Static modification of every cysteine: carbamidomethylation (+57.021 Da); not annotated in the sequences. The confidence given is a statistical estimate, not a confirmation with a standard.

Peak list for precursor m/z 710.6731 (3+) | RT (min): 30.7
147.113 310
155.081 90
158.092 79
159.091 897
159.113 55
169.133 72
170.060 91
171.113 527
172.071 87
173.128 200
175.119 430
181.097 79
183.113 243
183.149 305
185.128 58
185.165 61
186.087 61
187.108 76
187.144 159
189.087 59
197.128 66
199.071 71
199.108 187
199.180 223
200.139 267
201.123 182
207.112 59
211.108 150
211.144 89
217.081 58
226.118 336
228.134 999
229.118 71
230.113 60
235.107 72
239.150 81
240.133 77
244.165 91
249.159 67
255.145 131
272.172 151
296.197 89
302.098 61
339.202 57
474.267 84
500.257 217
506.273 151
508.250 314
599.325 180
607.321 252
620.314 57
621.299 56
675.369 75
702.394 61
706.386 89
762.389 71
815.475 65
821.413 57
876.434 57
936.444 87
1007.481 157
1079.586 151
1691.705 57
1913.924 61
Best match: TPISLHCWQADDVVGFER
Match confidence: 99%
Lower-ranked matches: none in contention
Modified residues: only the fixed ones; Molecular formula: C94H140N26O29S; Calculated mass: 2129.0000 Da; Precursor mass error: -1.2 ppm; Matched intensity: 36%; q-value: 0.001; Observed mass: 2128.997 Da
Annotation: y1-NH3 158.092, imm. W 159.091, a2 171.113, y1 175.119, b2-H2O 181.097, b2 199.108, y3++ 226.118, internal-ADD 302.098, y4 508.250, y5 607.321, y6 706.386, y7 821.413, y8 936.444, y9 1007.481

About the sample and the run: Peptides were produced with trypsin as the protease. The fragmentation method was HCD, and the measurements were made on Q Exactive.